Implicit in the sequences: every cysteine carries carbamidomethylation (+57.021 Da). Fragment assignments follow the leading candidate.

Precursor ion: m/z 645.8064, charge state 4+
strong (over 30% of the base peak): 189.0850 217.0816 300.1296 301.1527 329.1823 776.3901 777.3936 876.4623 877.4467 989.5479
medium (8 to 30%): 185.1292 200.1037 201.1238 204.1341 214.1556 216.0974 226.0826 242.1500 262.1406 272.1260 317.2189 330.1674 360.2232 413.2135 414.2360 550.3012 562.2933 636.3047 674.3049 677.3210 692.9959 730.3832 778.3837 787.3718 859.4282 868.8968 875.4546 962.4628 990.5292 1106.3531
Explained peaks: 962.46 y9 | 787.37 y15²⁺ | 868.90 y16²⁺ | 693.00 y20³⁺ | 217.08 b2 | 330.17 b3 | 189.09 a2
Interpretation: SELSSPGSVYSSHTQASFHTGGTQK
Probability: 0.90
Formula: C109H166N32O41; Monoisotopic mass: 2579.1888 Da; Precursor mass error: +3.0 ppm; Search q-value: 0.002; Precursor neutral mass: 2579.196 Da; Residues whose order the peaks leave open: S1-E2, P6-V9, S11-A16, S17-K25
Apparently also in the isolation window: TAQLVVDTSAAGR/2 at m/z 644.85, with 301.15 b3 | 414.24 b4 | 562.29 y6 | 677.32 y7 | 776.39 y8 | 875.45 y9

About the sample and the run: Organisms in this study: Caenorhabditis elegans and Homo sapiens. Proteins were subjected to digestion with trypsin. The instrument in this experiment was Q Exactive HF; ions were fragmented by HCD.